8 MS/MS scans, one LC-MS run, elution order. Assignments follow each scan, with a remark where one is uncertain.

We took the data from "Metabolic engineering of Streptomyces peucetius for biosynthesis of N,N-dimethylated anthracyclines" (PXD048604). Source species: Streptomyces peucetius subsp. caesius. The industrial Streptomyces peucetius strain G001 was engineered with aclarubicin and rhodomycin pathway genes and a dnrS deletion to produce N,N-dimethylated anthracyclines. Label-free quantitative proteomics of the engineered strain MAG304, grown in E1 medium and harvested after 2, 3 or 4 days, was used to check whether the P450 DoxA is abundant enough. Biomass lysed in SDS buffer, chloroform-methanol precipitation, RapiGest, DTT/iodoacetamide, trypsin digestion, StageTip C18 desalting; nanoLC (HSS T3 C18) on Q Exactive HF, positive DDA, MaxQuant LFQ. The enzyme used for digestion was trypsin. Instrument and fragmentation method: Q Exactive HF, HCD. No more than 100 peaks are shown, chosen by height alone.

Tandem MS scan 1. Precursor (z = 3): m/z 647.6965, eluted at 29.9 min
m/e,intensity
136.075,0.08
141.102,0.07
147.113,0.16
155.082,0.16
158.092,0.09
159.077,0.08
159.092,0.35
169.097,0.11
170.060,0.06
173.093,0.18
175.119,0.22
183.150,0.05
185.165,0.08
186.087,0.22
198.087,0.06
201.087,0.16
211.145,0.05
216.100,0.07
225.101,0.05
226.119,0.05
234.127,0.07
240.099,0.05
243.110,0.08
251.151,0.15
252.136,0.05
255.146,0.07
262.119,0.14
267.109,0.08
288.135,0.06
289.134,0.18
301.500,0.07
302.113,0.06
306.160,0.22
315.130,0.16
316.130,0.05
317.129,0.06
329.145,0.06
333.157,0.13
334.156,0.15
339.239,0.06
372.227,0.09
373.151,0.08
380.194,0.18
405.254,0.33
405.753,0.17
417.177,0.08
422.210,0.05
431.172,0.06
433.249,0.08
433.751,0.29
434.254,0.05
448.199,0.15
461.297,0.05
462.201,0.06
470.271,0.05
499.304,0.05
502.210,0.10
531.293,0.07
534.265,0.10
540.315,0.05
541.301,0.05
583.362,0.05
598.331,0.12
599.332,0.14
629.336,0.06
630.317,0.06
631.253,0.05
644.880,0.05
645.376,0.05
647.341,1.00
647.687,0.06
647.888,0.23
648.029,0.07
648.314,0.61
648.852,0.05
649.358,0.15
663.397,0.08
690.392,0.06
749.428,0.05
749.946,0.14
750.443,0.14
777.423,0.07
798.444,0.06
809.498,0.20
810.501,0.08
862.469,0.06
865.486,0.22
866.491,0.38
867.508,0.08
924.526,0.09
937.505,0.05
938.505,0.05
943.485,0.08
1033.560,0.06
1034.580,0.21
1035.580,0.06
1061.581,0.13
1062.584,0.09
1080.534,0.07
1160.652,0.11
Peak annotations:
- y1+ +K, 147.113
- y4+ +PGA, 372.227
- y6+ +PA, 540.315
- y8+ +LR, 809.498
- y8++, 405.254
- y9+ +N[Deamidated], 924.526
- y10+ +H, 1061.581
- y10++, 531.293
- y11+ +V, 1160.652
- y12++ +K, 644.880
- y14++ +PL, 749.946
- b2+ +AE, 201.087
- b3+ +Q, 329.145
- b16++, 862.469
- y15-NH3++, 798.444
- a2+, 173.093
- int(APG), 226.119
- int(PLK), 339.239
- int(PLKVHN[Deamidated]), 690.392
- y8++ iso1, 405.753
- y12++ iso1, 645.376
- y14++ iso1, 750.443
- y8+ iso1, 810.501
- y10+ iso1, 1062.584
Peptide: AEQNPLKVHN[Deamidated]LRPAPGAK
Certainty: 99%

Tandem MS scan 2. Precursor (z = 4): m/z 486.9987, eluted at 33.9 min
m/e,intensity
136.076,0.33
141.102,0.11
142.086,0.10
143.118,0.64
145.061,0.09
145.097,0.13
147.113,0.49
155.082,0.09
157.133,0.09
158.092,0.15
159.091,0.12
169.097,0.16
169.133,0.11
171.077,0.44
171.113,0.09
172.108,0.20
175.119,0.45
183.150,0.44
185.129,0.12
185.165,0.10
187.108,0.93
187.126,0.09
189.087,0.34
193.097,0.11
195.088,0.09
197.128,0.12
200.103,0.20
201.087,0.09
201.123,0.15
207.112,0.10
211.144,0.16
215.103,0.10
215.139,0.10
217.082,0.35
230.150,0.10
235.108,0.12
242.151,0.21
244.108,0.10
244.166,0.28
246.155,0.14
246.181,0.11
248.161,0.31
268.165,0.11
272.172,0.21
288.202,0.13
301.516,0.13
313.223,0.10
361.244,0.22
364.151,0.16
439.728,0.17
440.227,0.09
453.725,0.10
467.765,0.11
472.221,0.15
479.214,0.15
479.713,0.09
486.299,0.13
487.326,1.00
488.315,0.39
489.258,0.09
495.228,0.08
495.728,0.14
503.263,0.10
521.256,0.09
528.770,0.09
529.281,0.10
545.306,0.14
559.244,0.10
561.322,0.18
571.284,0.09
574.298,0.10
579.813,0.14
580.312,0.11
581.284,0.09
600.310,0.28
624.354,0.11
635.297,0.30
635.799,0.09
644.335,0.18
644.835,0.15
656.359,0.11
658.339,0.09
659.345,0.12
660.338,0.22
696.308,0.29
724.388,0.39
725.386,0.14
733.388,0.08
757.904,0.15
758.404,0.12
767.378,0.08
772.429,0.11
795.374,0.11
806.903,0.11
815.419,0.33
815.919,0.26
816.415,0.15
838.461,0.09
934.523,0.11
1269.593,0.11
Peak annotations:
- y1+ +K, 147.113
- y2+ +T, 248.161
- y3+ +L, 361.244
- y5+ +AE, 561.322
- y6+ +Y, 724.388
- y8+ +PL, 934.523
- y8++, 467.765
- y13++, 757.904
- y14++ +N[Deamidated], 815.419
- b2+ +TD, 217.082
- y2-H2O+, 230.150
- y11-NH3++, 656.359
- y14-NH3++, 806.903
- a2+, 189.087
- int(YAE), 364.151
- Imm-Y, 136.076
- y6+ iso1, 725.386
- y13++ iso1, 758.404
- y14++ iso1, 815.919
- y14++ iso2, 816.415
Peptide: TDVN[Deamidated]GETRHPLYAELTK
Certainty: 90%

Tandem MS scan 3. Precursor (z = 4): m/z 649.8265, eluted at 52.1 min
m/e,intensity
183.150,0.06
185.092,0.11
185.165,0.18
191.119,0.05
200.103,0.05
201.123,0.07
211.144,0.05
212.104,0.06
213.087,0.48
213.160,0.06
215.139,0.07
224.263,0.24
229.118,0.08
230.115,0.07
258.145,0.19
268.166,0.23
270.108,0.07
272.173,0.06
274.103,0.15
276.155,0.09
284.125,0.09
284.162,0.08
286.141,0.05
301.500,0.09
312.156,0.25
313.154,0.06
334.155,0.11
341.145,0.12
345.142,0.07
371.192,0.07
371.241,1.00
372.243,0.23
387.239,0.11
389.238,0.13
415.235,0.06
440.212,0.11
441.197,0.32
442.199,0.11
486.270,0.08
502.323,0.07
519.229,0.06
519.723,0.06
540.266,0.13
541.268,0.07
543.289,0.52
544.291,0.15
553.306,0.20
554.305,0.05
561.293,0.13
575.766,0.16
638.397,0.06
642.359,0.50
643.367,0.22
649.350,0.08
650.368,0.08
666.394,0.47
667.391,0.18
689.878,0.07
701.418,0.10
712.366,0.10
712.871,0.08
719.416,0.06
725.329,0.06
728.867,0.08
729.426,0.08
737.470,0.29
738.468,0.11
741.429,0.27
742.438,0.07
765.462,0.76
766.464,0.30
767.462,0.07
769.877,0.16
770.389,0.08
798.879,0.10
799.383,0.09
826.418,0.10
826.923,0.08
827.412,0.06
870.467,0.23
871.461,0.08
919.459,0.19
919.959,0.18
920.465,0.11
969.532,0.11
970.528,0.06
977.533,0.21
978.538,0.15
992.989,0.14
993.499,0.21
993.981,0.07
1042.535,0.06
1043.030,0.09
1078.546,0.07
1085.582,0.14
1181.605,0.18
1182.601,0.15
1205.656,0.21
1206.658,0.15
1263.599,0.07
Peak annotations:
- y2+ +EK, 276.155
- y3+ +I, 389.238
- y4+ +L, 502.323
- y6+ +AQ, 701.418
- y12++, 712.366
- y13++ +D, 769.877
- y14++ +L, 826.418
- y15++ +W, 919.459
- y16++ +F, 992.989
- y17++ +V, 1042.535
- b3+ +ATG, 230.115
- b4+ +D, 345.142
- y2-H2O+, 258.145
- y8-NH3+, 993.499
- b3-H2O+, 212.104
- y12++ iso1, 712.871
- y14++ iso1, 826.923
- y15++ iso1, 919.959
- y15++ iso2, 920.465
- y17++ iso1, 1043.030
Peptide: ATGDPAVFWLDEGRAH[Carbamidomethyl]DAQLIEK
Certainty: 25%
Other candidates: ATGDPAVFWLDEGRAHD[Carbamidomethyl]AQLIEK - 5%; ATGDPAVFWLDE[Carbamidomethyl]GRAHDAQLIEK - 5%

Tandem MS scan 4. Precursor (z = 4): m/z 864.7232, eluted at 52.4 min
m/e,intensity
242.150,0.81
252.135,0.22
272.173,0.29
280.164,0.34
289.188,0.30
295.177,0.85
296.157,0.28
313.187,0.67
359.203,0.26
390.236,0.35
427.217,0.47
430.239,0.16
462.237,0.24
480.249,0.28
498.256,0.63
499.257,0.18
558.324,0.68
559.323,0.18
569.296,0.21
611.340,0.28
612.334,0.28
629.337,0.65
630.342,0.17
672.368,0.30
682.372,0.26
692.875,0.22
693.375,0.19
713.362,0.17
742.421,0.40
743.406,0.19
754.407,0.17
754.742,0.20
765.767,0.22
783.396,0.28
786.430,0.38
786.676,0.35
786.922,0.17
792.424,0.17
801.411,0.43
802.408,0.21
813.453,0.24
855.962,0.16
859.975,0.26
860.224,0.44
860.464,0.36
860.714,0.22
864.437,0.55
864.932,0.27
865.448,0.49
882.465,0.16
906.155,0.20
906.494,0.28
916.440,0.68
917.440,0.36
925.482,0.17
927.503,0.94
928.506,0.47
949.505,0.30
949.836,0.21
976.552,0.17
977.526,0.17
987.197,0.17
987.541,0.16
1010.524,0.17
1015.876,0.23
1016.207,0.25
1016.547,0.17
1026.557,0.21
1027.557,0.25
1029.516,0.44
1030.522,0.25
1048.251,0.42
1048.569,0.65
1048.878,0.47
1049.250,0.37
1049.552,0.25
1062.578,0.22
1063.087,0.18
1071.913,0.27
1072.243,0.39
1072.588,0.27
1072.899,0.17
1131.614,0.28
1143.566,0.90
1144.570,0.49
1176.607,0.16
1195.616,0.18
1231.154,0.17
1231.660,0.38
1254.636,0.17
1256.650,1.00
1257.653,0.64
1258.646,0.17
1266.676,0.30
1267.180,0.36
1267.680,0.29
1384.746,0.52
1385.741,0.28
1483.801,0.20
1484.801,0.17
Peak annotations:
- y3+ +AAK, 289.188
- y4+ +T, 390.236
- y6+ +PA, 558.324
- y7+ +N, 672.368
- y8+ +E, 801.411
- y9+ +D, 916.440
- y10+ +I, 1029.516
- y11+ +N, 1143.566
- y12+ +L, 1256.650
- y13+ +K, 1384.746
- y13++, 692.875
- y14+ +V, 1483.801
- y14++, 742.421
- y16++ +QV, 855.962
- y18++ +KI, 976.552
- y20++ +GD, 1062.578
- y21+++ +H, 754.407
- y22++ +E, 1195.616
- y23++ +A, 1231.154
- y24++ +A, 1266.676
- y25+++ +I, 882.465
- y26+++ +A, 906.155
- y29+++ +SLE, 1015.876
- y31+++ +AP, 1071.913
- b2+ +QI, 242.150
- b3+ +A, 313.187
- y8-H2O+, 783.396
- b3-H2O+, 295.177
- b3-NH3+, 296.157
- b5-NH3+, 480.249
- b8-H2O+, 792.424
- b10-NH3+, 977.526
- b11-NH3+, 1048.569
- b12-H2O+, 1176.607
- b20-NH3++, 1027.557
- precursor-H2O++++, 859.975
- precursor-NH3++++, 860.224
- int(PSLE), 427.217
- int(PSLEA), 498.256
- int(PSLEAI), 611.340
- int(PSLEA) iso1, 499.257
- y6+ iso1, 559.323
- y13++ iso1, 693.375
- y21+++ iso1, 754.742
- y8+ iso1, 802.408
- y26+++ iso1, 906.494
- y9+ iso1, 917.440
- y29+++ iso1, 1016.207
- y29+++ iso2, 1016.547
- y10+ iso1, 1030.522
- y20++ iso1, 1063.087
- y31+++ iso1, 1072.243
- y11+ iso1, 1144.570
- y23++ iso1, 1231.660
- y12+ iso1, 1257.653
- y12+ iso2, 1258.646
- y24++ iso1, 1267.180
- y24++ iso2, 1267.680
- y13+ iso1, 1385.741
- y14+ iso1, 1484.801
Peptide: QIAPSLEAIAAEHGDKIQVVKLNIDENPATAAK as its M+1 isotope
Certainty: 99%

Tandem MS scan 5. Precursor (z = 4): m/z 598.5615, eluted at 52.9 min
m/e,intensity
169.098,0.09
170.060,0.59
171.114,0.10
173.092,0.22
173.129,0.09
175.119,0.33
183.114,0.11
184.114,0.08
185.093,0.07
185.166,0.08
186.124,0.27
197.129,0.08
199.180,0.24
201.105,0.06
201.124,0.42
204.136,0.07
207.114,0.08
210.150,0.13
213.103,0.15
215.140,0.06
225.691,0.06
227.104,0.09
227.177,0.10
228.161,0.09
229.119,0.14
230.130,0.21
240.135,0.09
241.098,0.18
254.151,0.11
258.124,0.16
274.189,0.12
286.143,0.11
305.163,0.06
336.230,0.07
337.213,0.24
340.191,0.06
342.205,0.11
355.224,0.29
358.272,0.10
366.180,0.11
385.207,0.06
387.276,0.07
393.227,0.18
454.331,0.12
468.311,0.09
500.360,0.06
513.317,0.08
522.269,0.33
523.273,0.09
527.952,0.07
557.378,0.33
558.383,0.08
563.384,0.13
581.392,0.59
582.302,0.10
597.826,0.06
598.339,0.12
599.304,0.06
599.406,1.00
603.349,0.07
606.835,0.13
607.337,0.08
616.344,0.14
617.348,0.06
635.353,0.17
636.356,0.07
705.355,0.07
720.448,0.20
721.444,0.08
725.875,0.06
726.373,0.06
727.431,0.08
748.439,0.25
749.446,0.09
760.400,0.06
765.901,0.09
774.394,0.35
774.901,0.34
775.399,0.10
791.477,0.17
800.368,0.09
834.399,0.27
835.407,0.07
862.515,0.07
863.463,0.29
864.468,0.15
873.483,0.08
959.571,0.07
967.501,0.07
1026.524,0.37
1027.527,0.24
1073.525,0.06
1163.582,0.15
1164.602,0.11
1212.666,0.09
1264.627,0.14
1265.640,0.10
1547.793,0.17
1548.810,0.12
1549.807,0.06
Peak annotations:
- y1+ +R, 175.119
- y3+ +AF, 393.227
- y4+ +E, 522.269
- y5+ +I, 635.353
- y6+ +L, 748.439
- y7+ +D, 863.463
- y8+ +Y, 1026.524
- y9+ +H, 1163.582
- y9++, 582.302
- y10+ +T, 1264.627
- y12++ +SV, 725.875
- y13+ +P, 1547.793
- y13++, 774.394
- b2+ +WA, 258.124
- y2-NH3+, 305.163
- a2+, 230.130
- int(DLI), 342.205
- int(PSVT), 385.207
- y4+ iso1, 523.273
- y5+ iso1, 636.356
- y12++ iso1, 726.373
- y6+ iso1, 749.446
- y13++ iso1, 774.901
- y13++ iso2, 775.399
- y7+ iso1, 864.468
- y8+ iso1, 1027.527
- y10+ iso1, 1265.640
Peptide: WAVTAEGKPSVTHYDLIEAFR as its M+1 isotope
Certainty: 99%

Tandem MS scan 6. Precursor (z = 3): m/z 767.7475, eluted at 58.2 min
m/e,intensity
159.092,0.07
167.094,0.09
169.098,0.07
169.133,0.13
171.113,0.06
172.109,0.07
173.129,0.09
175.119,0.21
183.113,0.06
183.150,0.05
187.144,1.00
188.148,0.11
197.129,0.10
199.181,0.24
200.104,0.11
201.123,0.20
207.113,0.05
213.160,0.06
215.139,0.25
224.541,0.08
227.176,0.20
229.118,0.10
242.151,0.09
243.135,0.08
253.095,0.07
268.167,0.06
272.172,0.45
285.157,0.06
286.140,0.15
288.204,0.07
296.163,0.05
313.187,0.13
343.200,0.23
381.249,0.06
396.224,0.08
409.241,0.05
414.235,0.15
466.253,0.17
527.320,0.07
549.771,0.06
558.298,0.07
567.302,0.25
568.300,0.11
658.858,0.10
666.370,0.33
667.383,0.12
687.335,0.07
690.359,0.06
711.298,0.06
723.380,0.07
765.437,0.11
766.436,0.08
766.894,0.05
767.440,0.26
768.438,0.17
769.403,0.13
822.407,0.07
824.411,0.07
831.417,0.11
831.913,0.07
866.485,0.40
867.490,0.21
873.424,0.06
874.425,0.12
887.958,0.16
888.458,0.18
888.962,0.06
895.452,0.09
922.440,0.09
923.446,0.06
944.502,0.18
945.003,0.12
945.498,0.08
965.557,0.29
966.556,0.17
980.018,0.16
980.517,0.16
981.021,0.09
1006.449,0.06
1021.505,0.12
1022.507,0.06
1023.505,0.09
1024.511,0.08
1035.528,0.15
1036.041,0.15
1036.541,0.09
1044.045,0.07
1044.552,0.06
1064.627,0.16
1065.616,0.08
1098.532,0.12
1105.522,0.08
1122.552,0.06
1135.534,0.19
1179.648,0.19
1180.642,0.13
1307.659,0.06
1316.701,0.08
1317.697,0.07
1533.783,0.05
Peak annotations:
- y1+ +R, 175.119
- y2+ +P, 272.172
- y3+ +H[Carbamidomethyl], 466.253
- y4+ +T, 567.302
- y5+ +V, 666.370
- y6+ +V, 765.437
- y7+ +T, 866.485
- y8+ +V, 965.557
- y9+ +V, 1064.627
- y10+ +D, 1179.648
- y11+ +H, 1316.701
- y11++, 658.858
- y12++ +E, 723.380
- y14++ +ES, 831.417
- y15++ +L, 887.958
- y16++ +L, 944.502
- y17++ +A, 980.018
- y18++ +Q, 1044.045
- b2+ +TL, 215.139
- b3+ +Q, 343.200
- b4+ +A, 414.235
- b5+ +L, 527.320
- y14-H2O++, 822.407
- y18-NH3++, 1035.528
- b2-H2O+, 197.129
- b4-H2O+, 396.224
- a2+, 187.144
- int(QA-CO), 172.109
- int(VT-CO), 173.129
- int(VT-H2O), 183.113
- int(LL-CO), 199.181
- int(QA), 200.104
- int(VT), 201.123
- int(LL), 227.176
- int(LQ), 242.151
- int(LE), 243.135
- int(HD), 253.095
- int(LQA), 313.187
- a2+ iso1, 188.148
- y4+ iso1, 568.300
- y6+ iso1, 766.436
- y14++ iso1, 831.913
- y7+ iso1, 867.490
- y15++ iso1, 888.458
- y15++ iso2, 888.962
- y16++ iso1, 945.003
- y16++ iso2, 945.498
- y8+ iso1, 966.556
- y17++ iso1, 980.517
- y17++ iso2, 981.021
- y18++ iso1, 1044.552
- y10+ iso1, 1180.642
- y11+ iso1, 1317.697
Peptide: TLQALLESEHDVVTVVTH[Carbamidomethyl]PR
Certainty: 90%

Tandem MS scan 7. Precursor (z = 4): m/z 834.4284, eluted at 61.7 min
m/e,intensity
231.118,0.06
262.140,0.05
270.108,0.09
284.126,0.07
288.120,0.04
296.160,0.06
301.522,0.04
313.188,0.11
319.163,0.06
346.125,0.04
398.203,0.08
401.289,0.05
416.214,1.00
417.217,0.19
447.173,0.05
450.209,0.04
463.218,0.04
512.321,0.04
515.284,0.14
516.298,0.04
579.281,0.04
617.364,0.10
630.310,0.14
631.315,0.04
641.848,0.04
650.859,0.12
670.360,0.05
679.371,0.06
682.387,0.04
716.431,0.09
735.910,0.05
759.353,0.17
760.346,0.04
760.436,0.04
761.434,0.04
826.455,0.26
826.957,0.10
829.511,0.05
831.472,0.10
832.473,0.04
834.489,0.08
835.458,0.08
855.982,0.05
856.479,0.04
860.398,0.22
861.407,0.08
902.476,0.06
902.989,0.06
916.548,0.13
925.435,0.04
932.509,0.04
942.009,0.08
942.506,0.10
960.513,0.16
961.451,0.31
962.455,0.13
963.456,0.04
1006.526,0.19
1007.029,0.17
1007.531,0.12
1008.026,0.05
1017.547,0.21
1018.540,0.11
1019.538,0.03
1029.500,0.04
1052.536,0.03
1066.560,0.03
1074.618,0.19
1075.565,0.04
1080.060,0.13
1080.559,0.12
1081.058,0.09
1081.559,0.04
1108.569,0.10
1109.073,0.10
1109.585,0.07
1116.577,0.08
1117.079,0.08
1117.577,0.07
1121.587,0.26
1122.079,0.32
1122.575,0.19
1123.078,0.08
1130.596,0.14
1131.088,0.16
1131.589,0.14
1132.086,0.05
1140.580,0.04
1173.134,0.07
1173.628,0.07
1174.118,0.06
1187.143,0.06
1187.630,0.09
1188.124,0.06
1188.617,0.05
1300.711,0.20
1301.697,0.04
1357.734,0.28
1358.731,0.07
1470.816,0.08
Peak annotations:
- y2+ +DK, 262.140
- y3+ +G, 319.163
- y4+ +P, 416.214
- y5+ +V, 515.284
- y6+ +D, 630.310
- y7+ +E, 759.353
- y8+ +T, 860.398
- y9+ +T, 961.451
- b4+, 512.321
- b6+ +TF, 760.436
- b7+ +A, 831.472
- b8+ +E, 960.513
- b9+ +G, 1017.547
- b15++, 855.982
- b17++ +GD, 942.009
- b18++ +E, 1006.526
- b19++ +F, 1080.060
- b20++ +T, 1130.596
- y4-H2O+, 398.203
- y11-H2O++, 579.281
- b8-H2O+, 942.506
- b20-H2O++, 1121.587
- int(PGD), 270.108
- int(EGP), 284.126
- int(TED), 346.125
- int(TTED), 447.173
- y4+ iso1, 417.217
- y6+ iso1, 631.315
- b6+ iso1, 761.434
- b7+ iso1, 832.473
- b15++ iso1, 856.479
- y8+ iso1, 861.407
- y9+ iso1, 962.455
- y9+ iso2, 963.456
- b18++ iso1, 1007.029
- b18++ iso2, 1007.531
- b18++ iso3, 1008.026
- b19++ iso1, 1080.559
- b19++ iso2, 1081.058
- b19++ iso3, 1081.559
- b20-H2O++ iso1, 1122.079
- b20-H2O++ iso2, 1122.575
- b20-H2O++ iso3, 1123.078
- b20++ iso1, 1131.088
- b20++ iso2, 1131.589
- b20++ iso3, 1132.086
Peptide: IRLETFAEGPVELVRGDEFTITTEDVPGDK as its M+1 isotope
Certainty: 99%

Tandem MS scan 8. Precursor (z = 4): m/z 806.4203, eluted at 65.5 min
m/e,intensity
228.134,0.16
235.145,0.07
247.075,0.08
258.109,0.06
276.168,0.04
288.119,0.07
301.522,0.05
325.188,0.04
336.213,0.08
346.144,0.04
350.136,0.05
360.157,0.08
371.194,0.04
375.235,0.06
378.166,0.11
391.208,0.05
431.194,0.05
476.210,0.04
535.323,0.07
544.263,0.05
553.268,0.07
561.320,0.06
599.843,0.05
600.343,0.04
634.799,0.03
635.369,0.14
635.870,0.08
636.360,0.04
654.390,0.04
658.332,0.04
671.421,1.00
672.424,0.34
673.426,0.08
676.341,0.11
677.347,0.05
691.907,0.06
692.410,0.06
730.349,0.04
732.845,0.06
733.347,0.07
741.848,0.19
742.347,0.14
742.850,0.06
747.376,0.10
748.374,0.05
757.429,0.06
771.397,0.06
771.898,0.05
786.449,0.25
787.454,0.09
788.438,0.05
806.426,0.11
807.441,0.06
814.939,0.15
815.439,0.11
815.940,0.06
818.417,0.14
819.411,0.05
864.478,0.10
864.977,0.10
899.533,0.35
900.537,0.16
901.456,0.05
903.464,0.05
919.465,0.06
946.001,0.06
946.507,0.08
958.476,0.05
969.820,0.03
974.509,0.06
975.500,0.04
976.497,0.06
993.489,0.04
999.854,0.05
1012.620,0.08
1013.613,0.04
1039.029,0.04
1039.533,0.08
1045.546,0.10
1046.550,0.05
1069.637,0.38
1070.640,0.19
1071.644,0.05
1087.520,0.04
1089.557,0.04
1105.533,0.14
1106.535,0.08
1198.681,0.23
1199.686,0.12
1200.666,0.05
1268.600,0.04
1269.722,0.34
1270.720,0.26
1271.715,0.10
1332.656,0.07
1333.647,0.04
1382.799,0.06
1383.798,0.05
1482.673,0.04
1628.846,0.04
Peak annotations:
- y2+ +TR, 276.168
- y3+ +V, 375.235
- y6+ +PAK, 671.421
- y6++, 336.213
- y7+ +D, 786.449
- y8+ +I, 899.533
- y9+ +I, 1012.620
- y10+ +G, 1069.637
- y10++, 535.323
- y11+ +E, 1198.681
- y11++, 599.843
- y12+ +A, 1269.722
- y12++, 635.369
- y13+ +I, 1382.799
- y13++, 691.907
- y14++ +M, 757.429
- y15+ +D, 1628.846
- y15++, 814.939
- y16++ +V, 864.478
- y17++ +Y, 946.001
- y19++ +GE, 1039.029
- y20++ +T, 1089.557
- b2+ +NL, 228.134
- b3+ +P, 325.188
- b8+, 788.438
- b9+ +N[Deamidated], 903.464
- b10+ +A, 974.509
- b11+ +A, 1045.546
- b14+ +TGE, 1332.656
- y6-NH3+, 654.390
- b7-NH3+, 658.332
- a10+, 946.507
- int(DM), 247.075
- int(N[Deamidated]AA), 258.109
- int(TGE), 288.119
- int(VDM), 346.144
- int(GEY), 350.136
- int(DMI), 360.157
- int(LN[Deamidated]AA), 371.194
- int(YVD), 378.166
- int(PVGH), 391.208
- int(DMIA), 431.194
- y11++ iso1, 600.343
- y12++ iso1, 635.870
- y6+ iso1, 672.424
- y6+ iso2, 673.426
- y13++ iso1, 692.410
- y7+ iso1, 787.454
- y15++ iso1, 815.439
- y15++ iso2, 815.940
- y16++ iso1, 864.977
- y8+ iso1, 900.537
- y19++ iso1, 1039.533
- b11+ iso1, 1046.550
- y10+ iso1, 1070.640
- y10+ iso2, 1071.644
- y11+ iso1, 1199.686
- y12+ iso1, 1270.720
- y12+ iso2, 1271.715
- y13+ iso1, 1383.798
Peptide: NLPVGHGLN[Deamidated]AATGEYVDMIAEGIIDPAKVTR
Certainty: 95%